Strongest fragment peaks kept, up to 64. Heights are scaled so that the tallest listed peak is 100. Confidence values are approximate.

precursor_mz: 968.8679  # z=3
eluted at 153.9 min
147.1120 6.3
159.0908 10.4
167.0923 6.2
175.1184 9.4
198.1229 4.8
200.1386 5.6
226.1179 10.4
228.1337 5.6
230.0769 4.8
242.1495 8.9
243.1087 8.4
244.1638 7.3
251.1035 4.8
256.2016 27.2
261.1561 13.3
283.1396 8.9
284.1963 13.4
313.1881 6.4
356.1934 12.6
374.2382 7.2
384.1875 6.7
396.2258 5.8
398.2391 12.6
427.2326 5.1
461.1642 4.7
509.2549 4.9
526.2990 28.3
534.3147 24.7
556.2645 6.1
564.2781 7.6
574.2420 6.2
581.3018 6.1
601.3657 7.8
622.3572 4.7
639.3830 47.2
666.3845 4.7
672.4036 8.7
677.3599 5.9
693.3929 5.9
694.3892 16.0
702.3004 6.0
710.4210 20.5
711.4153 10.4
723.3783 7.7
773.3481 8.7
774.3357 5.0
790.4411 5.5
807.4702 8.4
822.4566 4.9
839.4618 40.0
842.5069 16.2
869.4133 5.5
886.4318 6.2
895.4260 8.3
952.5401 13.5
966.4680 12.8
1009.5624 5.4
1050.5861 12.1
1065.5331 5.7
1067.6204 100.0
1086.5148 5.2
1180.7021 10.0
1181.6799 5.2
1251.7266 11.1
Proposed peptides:
#1 (+57.02)-LLNQLAEIGNSSDLQALPQGLANLLNK	fair
Fragment ions:
y10	1067.6204
b5	639.3830
b7	839.4618
b4	526.2990
a2	256.2016
y10++	534.3147
b6	710.4210
y8	842.5069
b8	952.5401
b2	284.1963
y2	261.1561
internal LNQ	356.1934
b3	398.2391
y10-NH3	1050.5861
y12	1251.7266
internal PQ	226.1179
y11	1180.7021
internal QL	242.1495
internal PQG	283.1396
y6	672.4036
internal NQ	243.1087
y5	601.3657
y4++	244.1638
y3	374.2382
internal QLA	313.1881
y1	147.1120
internal PQGLAN	581.3018
b6-NH3	693.3929
internal LPQG	396.2258
internal LN	228.1337
internal LN-CO	200.1386
b9	1009.5624
internal NQLA	427.2326
internal PQ-CO	198.1229
b5-NH3	622.3572

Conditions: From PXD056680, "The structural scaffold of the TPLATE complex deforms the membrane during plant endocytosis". Species sampled: Arabidopsis thaliana. Digestion enzyme: trypsin.